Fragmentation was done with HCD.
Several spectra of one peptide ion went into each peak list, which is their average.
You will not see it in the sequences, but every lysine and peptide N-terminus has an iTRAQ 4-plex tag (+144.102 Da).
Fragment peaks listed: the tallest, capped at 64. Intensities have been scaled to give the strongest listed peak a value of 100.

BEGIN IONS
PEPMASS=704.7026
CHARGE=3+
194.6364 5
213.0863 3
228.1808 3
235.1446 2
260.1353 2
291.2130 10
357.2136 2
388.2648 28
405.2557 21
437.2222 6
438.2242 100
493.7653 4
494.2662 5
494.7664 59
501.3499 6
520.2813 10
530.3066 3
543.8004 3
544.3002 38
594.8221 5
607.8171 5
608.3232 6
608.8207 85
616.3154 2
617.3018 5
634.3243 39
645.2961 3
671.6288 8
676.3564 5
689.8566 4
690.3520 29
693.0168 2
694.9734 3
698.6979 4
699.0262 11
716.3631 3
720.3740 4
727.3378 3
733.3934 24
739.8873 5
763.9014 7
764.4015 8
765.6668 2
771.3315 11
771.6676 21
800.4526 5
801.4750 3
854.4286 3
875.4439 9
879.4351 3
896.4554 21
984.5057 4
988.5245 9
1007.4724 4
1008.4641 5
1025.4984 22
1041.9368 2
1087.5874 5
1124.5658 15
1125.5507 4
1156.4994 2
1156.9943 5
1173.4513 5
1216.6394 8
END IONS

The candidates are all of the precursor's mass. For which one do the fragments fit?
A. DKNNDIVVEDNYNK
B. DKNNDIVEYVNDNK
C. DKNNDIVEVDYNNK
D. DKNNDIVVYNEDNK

It's B: DKNNDIVEYVNDNK.

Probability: 99%
Peaks accounted for: 291.2130 [y_1], 405.2557 [y_2], 520.2813 [y_3], 634.3243 [y_4], 733.3934 [y_5], 896.4554 [y_6], 1025.4984 [y_7], 1124.5658 [y_8], 260.1353 [b_1], 875.4439 [b_5], 438.2242 [b_5²⁺], 988.5245 [b_6], 494.7664 [b_6²⁺], 1087.5874 [b_7], 544.3002 [b_7²⁺], 1216.6394 [b_8], 608.8207 [b_8²⁺], 690.3520 [b_9²⁺], 739.8873 [b_10²⁺], 854.4286 [b_12²⁺], 616.3154 [y_4-H2O], 617.3018 [y_4-NH3], 716.3631 [y_5-NH3], 879.4351 [y_6-NH3], 1008.4641 [y_7-NH3], 698.6979 [prec-H2O³⁺], 699.0262 [prec-NH3³⁺], 1125.5507 [y_8 iso1]